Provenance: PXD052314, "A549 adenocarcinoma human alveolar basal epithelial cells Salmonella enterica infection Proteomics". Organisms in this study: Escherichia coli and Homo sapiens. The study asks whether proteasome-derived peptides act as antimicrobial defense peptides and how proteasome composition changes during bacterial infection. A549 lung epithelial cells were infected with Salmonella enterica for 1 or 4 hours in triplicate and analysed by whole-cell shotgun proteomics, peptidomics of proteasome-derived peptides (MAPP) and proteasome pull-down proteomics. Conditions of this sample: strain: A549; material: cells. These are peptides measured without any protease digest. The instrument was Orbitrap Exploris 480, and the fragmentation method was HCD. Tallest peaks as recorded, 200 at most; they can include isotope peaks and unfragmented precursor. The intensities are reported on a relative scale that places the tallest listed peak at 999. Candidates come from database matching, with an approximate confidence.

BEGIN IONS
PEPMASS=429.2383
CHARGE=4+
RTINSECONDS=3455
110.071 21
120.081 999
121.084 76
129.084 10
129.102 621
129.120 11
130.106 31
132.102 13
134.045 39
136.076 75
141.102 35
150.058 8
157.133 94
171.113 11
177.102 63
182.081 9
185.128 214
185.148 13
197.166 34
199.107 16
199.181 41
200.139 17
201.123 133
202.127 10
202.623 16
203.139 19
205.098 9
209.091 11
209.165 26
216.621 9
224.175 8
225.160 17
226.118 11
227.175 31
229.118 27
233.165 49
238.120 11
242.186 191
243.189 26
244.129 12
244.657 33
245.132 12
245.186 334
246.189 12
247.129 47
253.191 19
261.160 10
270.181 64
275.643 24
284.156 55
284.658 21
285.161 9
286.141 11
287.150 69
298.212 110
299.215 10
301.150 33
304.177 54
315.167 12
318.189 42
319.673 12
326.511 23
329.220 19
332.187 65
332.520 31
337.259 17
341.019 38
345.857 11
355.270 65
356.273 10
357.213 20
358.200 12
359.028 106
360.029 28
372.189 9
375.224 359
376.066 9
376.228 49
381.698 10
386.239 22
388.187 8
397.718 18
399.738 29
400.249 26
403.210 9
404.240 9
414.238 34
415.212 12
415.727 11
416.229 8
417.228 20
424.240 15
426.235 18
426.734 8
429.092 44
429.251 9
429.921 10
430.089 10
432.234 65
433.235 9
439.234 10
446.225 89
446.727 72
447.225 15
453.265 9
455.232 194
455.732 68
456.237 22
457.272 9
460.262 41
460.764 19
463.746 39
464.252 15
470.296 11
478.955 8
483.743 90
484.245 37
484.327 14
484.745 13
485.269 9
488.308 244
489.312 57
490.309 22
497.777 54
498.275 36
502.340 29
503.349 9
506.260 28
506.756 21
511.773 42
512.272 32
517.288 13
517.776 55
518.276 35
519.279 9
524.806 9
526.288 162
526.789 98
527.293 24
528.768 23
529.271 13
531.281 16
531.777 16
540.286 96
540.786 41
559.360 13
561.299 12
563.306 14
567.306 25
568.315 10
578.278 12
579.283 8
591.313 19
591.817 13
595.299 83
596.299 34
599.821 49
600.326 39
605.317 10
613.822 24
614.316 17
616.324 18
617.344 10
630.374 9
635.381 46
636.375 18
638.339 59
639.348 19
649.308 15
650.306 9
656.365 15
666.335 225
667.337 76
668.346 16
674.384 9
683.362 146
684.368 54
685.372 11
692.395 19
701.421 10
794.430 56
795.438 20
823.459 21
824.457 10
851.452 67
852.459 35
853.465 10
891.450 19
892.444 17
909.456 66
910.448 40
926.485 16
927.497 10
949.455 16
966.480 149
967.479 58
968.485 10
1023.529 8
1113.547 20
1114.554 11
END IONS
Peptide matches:
  FRQYAKDIGFIKLD [very strong, 99%]
Formula: C81H124N20O21
Theoretical neutral mass: 1712.9250 Da
Matched intensity: 48%
Bond coverage: 12 of 13
From protein: Small ribosomal subunit protein uS14 (RPS29, P62273)
Taxon: Homo sapiens
Neutral mass: 1712.924 Da
Labelled peaks:
- y1+, 134.045
- y2+, 247.129
- y3+, 375.224
- y4+, 488.308
- y4++, 244.657
- y5+, 635.381
- y5++, 318.189
- y6+, 692.395
- y9++, 524.806
- b2+, 304.177
- b3+, 432.234
- b3++, 216.621
- b4+, 595.299
- b5+, 666.335
- b6+, 794.430
- b6++, 397.718
- b7+, 909.456
- b7++, 455.232
- b8++, 511.773
- b9++, 540.286
- b10++, 613.822
- y2-H2O+, 229.118
- y3-H2O+, 357.213
- y3-NH3+, 358.200
- y4-H2O+, 470.296
- y6-H2O+, 674.384
- b2-NH3+, 287.150
- b3-NH3+, 415.212
- b5-NH3+, 649.308
- b7-H2O+, 891.450
- b7-H2O++, 446.225
- b9-H2O++, 531.281
- a3+, 404.240
- a4+, 567.306
- a5+, 638.339
- int(IG), 171.113
- int(GF-CO), 177.102
- int(AK), 200.139
- int(GF), 205.098
- int(FI-CO), 233.165
- int(IK), 242.186
- int(KD), 244.129
- int(FI), 261.160
- int(DIG), 286.141
- int(AKD), 315.167
- int(IKL), 355.270
- int(FIKL), 502.340
- imm F, 120.081
- imm Y, 136.076
- imm F M+1, 121.084
- int(IK) M+1, 243.189
- int(IKL) M+1, 356.273
- y3+ M+1, 376.228
- b3+ M+1, 433.235
- b7-H2O++ M+1, 446.727
- b7-H2O++ M+2, 447.225
- b7++ M+1, 455.732
- b7++ M+2, 456.237
- y4+ M+1, 489.312
- int(FIKL) M+1, 503.349
- b8++ M+1, 512.272
- b9++ M+1, 540.786
- a4+ M+1, 568.315
- b4+ M+1, 596.299
- a5+ M+1, 639.348
- b5-NH3+ M+1, 650.306
- b5+ M+1, 667.337
- b5+ M+2, 668.346
- b6+ M+1, 795.438